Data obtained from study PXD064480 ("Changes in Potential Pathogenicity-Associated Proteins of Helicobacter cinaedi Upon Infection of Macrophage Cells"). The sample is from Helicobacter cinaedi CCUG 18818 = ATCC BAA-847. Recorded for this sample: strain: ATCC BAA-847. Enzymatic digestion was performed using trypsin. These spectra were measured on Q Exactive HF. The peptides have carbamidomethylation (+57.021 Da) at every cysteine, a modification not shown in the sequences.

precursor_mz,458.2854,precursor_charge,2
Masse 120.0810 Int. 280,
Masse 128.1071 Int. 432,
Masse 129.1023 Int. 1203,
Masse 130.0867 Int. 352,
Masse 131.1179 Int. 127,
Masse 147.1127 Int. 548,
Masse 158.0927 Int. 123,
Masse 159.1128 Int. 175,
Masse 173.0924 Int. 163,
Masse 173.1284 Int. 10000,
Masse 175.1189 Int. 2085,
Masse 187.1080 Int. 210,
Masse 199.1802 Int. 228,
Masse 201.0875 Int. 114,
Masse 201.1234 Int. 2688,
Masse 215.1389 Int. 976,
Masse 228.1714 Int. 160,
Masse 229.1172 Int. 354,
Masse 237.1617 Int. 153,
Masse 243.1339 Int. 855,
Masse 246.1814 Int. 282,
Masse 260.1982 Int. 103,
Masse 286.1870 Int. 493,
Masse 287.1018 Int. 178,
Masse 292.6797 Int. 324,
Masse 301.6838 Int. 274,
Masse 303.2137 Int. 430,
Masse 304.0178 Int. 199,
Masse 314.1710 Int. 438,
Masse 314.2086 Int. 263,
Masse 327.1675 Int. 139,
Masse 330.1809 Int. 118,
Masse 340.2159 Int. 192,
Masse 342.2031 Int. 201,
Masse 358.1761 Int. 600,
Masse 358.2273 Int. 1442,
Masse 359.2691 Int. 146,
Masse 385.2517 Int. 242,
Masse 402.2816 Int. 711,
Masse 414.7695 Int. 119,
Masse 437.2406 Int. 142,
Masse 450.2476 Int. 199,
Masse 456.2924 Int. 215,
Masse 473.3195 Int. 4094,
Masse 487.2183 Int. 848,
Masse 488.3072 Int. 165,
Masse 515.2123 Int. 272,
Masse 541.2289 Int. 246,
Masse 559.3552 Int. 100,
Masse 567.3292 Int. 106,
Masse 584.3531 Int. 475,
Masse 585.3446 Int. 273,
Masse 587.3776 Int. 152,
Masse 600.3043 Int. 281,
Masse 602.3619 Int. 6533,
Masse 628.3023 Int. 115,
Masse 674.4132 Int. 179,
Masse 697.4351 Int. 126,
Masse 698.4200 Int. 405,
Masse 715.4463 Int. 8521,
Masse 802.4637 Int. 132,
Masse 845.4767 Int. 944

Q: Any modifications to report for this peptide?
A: No, none to report.

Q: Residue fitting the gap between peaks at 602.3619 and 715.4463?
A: gap=113.0844; residue=leucine or isoleucine (L/I); residue mass=113.0841

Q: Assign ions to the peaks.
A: [(175.1189, "y1"), (303.2137, "y2"), (402.2816, "y3"), (473.3195, "y4"), (237.1617, "y4^2+"), (602.3619, "y5"), (301.6838, "y5^2+"), (715.4463, "y6"), (358.2273, "y6^2+"), (414.7695, "y7^2+"), (201.1234, "b2"), (314.2086, "b3"), (158.0927, "y1-17"), (286.1870, "y2-17"), (385.2517, "y3-17"), (456.2924, "y4-17"), (584.3531, "y5-18"), (292.6797, "y5-18^2+"), (697.4351, "y6-18"), (698.4200, "y6-17"), (173.1284, "a2"), (173.0924, "internal-EA-28"), (201.0875, "internal-EA"), (215.1389, "internal-IE-28"), (228.1714, "internal-VK"), (243.1339, "internal-IE"), (314.1710, "internal-IEA")]

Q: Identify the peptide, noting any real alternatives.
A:
1. SIIEAVKR	0.99

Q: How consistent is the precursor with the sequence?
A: The expected m/z is 458.2847, making the error +1.5 ppm.